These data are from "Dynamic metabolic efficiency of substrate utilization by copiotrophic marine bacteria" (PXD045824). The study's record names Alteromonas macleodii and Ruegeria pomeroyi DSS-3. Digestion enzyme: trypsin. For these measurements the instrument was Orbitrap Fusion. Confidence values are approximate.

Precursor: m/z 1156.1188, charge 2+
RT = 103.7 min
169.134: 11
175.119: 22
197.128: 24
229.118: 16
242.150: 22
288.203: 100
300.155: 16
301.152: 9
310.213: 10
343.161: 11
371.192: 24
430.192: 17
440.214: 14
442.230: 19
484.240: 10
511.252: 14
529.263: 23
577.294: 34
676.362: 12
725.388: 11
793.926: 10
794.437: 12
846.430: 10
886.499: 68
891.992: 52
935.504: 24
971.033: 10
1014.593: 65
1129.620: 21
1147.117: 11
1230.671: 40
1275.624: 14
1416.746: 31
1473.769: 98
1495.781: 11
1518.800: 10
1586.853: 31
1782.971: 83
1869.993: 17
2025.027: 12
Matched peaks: 175.119 is y1 +R, 288.203 is y2 +L, 577.294 is y5 +SSD, 676.362 is y6 +V, 886.499 is y8 +PL, 1014.593 is y9 +K, 1129.620 is y10 +D, 1230.671 is y11 +T, 1416.746 is y12 +W, 1473.769 is y13 +G, 1586.853 is y14 +L, 793.926 is y14^2, 1782.971 is y16 +PV, 891.992 is y16^2, 1869.993 is y17 +S, 935.504 is y17^2, 971.033 is y18^2 +A, 242.150 is b3 +AAV, 371.192 is b4 +E, 442.230 is b5 +A, 529.263 is b6 +S, 725.388 is b8 +PV, 511.252 is b6-H2O, 1147.117 is precursor-H2O^2, 169.134 is int PV-CO, 197.128 is int PV, 229.118 is int VE, 300.155 is int AVE, 310.213 is int PVL
Best hit: AAVEASPVLGWTDKPLVSSDLR
Posterior probability: 99%
Modifications: none | Chemical formula: C103H167N27O33 | Calculated mass: 2310.2220 Da | Share of listed intensity explained: 88% | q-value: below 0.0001 | Protein: Glyceraldehyde-3-phosphate dehydrogenase, type I (gap-2, Q5LV27) | Residues: 260-281